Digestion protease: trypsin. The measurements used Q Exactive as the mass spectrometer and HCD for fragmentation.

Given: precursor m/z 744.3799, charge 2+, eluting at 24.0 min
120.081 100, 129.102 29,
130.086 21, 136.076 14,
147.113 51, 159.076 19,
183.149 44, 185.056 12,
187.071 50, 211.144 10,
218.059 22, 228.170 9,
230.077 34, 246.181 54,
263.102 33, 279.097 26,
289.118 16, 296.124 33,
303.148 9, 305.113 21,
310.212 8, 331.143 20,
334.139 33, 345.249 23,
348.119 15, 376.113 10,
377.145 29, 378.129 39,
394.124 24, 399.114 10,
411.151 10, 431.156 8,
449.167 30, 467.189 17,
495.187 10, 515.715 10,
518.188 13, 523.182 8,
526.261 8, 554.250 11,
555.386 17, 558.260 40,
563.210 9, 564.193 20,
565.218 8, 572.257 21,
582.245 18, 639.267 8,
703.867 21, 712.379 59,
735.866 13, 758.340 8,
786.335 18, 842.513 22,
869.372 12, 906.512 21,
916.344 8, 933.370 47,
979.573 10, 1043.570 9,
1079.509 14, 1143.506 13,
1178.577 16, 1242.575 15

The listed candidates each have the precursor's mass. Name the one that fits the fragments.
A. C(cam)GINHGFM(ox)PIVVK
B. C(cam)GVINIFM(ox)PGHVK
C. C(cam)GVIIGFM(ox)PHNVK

C(cam)GINHGFM(ox)PIVVK, candidate A. Matched b and y ions stand at 17 for A, 4 for B and 4 for C.

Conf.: almost certain, 99%
Annotated peaks: 147.113 [y1] | 246.181 [y2] | 345.249 [y3] | 555.386 [y5] | 906.512 [y8] | 1043.570 [y9] | 218.059 [b2] | 331.143 [b3] | 582.245 [b5] | 639.267 [b6] | 786.335 [b7] | 933.370 [b8] | 467.189 [b8 2+] | 515.715 [b9 2+] | 1143.506 [b10] | 572.257 [b10 2+] | 1242.575 [b11] | 129.102 [y1-H2O] | 130.086 [y1-NH3] | 228.170 [y2-H2O] | 842.513 [y8-CH4SO] | 979.573 [y9-CH4SO] | 565.218 [b5-NH3] | 869.372 [b8-CH4SO] | 916.344 [b8-NH3] | 1079.509 [b10-CH4SO] | 1178.577 [b11-CH4SO] | 303.148 [a3] | 554.250 [a5] | 758.340 [a7] | 712.379 [precursor-CH4SO 2+] | 735.866 [precursor-NH3 2+] | 310.212 [internal PIV] | 120.081 [imm(F)]